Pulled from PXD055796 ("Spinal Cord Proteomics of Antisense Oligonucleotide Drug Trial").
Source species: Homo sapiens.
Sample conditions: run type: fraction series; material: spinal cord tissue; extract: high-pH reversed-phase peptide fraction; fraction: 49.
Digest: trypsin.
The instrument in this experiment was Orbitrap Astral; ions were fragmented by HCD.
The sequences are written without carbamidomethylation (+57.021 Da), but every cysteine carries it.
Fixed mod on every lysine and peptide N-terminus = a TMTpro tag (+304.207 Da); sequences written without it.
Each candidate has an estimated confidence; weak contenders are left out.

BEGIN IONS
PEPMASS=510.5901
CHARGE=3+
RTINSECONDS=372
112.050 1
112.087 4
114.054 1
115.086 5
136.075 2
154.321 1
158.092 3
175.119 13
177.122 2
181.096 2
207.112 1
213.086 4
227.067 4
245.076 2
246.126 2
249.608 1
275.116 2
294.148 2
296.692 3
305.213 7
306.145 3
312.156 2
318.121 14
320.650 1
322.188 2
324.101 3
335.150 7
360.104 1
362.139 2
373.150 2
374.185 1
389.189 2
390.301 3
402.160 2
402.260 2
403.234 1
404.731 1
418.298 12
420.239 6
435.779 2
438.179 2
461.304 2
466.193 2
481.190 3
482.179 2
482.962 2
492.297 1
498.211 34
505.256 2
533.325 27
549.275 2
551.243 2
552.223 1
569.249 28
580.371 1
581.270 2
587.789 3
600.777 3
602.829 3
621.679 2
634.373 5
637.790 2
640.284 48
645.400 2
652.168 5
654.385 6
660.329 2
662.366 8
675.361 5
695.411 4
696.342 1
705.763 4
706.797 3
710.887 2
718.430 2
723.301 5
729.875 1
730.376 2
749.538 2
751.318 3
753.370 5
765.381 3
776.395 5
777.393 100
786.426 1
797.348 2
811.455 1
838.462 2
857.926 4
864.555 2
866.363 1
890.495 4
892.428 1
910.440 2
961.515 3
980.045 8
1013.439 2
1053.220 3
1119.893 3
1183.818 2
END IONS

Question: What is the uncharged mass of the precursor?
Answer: It comes to 1528.748 Da, via (m/z − 1.00728) × 3.

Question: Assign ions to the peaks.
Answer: 175.119 (y1), 335.150 (y2), 498.211 (y3), 249.608 (y3++), 569.249 (y4), 640.284 (y5), 320.650 (y5++), 753.370 (y6), 418.298 (b1), 533.325 (b2), 662.366 (b3), 777.393 (b4), 961.515 (b6), 158.092 (y1-NH3), 318.121 (y2-NH3), 481.190 (y3-NH3), 552.223 (y4-NH3), 390.301 (a1), 634.373 (a3), 765.381 (precursor++), 227.067 (internal DE-H2O), 245.076 (internal DE), 306.145 (internal AAY), 324.101 (internal YC), 360.104 (internal DED), 112.087 (imm. R-NH3), 136.075 (imm. Y), 305.213 (intact tag)

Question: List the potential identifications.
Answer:
1. LDEDLAAYCR, probability 99%

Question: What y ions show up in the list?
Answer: y1, y2, y3, y4, y5 and y6.